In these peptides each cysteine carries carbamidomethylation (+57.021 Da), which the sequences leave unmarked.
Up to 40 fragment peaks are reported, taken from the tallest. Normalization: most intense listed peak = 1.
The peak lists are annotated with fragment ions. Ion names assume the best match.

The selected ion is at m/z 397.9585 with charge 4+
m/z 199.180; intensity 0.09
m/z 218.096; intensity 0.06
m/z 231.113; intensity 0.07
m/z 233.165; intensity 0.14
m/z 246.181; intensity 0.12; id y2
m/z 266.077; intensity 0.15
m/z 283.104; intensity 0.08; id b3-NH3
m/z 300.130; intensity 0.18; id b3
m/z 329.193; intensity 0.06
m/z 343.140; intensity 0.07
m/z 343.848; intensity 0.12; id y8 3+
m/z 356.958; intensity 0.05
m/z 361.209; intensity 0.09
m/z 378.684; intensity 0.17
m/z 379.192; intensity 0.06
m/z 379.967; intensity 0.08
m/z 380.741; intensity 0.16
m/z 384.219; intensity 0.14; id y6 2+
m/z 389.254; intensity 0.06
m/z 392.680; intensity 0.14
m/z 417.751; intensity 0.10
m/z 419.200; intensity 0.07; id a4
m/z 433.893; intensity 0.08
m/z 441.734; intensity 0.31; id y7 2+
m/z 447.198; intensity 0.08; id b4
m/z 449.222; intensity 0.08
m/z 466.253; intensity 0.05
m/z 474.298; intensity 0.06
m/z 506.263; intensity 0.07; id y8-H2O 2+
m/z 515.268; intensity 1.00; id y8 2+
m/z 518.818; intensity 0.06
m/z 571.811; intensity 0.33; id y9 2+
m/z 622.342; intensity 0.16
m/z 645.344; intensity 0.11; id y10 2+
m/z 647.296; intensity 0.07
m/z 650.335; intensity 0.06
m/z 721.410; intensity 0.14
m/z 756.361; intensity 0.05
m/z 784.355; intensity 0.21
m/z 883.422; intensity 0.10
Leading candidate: NGQFLFDRPMHVK
Probability: 0.99
Modified residues: none
Elemental formula: C72H109N21O18S
Mass error: +4.3 ppm
Residues whose order the peaks leave open: N1-Q3, R8-H11, V12-K13

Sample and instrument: The biological material was derived from Homo sapiens. Recorded for this sample: run type: fraction series; material: cell lysate tryptic digest; method: 2D SCX-RP UHPLC-MS/MS, long gradients; fraction: SCX 500 mM salt step. These are HCD spectra.